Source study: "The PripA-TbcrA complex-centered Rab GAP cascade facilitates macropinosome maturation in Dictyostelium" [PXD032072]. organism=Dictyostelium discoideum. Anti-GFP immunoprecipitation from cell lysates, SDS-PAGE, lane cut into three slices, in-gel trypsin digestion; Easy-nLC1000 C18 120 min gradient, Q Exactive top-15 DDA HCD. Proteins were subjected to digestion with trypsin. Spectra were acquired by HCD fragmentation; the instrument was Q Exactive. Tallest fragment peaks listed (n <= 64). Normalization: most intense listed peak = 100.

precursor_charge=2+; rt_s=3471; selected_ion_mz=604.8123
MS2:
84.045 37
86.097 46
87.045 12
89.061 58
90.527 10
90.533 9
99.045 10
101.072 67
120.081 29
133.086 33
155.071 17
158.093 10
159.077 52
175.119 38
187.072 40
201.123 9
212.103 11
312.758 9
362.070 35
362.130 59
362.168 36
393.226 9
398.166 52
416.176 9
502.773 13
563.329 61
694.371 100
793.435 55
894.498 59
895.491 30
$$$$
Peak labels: 84.045 is immonium Q-NH3, 86.097 is immonium L/I, 101.072 is immonium Q, 120.081 is immonium F, 158.093 is y1-NH3, 159.077 is a2, 175.119 is y1, 187.072 is b2, 201.123 is internal TV, 393.226 is y3, 398.166 is b4-H2O, 416.176 is b4, 502.773 is y9-H2O^2, 563.329 is y5, 694.371 is y6, 793.435 is y7, 894.498 is y8
Possible peptides:
  DAQTVMGLFAR	secure
Formula: C52H85N15O16S
Calculated mass: 1207.6019 Da
Cleavages seen: 7 of 10
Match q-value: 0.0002